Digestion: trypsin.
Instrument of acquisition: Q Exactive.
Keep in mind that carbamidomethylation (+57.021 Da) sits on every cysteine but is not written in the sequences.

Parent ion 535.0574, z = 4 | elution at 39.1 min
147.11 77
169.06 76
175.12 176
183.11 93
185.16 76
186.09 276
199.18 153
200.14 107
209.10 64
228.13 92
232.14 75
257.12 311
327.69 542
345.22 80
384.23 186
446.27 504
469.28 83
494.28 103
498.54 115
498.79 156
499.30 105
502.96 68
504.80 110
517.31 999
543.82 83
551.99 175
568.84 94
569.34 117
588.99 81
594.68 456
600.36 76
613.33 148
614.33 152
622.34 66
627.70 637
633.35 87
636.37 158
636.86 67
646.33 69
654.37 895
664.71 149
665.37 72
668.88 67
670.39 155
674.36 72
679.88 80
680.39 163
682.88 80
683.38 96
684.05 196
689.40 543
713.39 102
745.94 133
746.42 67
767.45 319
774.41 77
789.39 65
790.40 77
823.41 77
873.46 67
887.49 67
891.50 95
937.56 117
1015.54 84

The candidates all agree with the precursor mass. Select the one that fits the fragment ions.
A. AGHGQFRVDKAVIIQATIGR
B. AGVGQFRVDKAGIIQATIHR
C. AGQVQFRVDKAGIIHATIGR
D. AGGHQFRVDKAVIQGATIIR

Candidate C.

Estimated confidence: 99%
Peak labels: {"175.12": "y1", "186.09": "internal GQ", "200.14": "internal KA", "209.10": "internal HA", "228.13": "internal QV", "232.14": "y2", "257.12": "b3", "327.69": "y6^2", "345.22": "y3", "384.23": "y7^2", "446.27": "y4", "469.28": "y9^2", "499.30": "y5-H2O", "502.96": "y14^3", "504.80": "y10^2", "517.31": "y5", "551.99": "y15^3", "568.84": "y11^2", "569.34": "y11^2 isotope", "594.68": "y16^3", "627.70": "y17^3", "636.37": "y6-H2O", "654.37": "y6", "670.39": "y18^3", "689.40": "y19^3", "767.45": "y7", "891.50": "y16^2", "937.56": "y9"}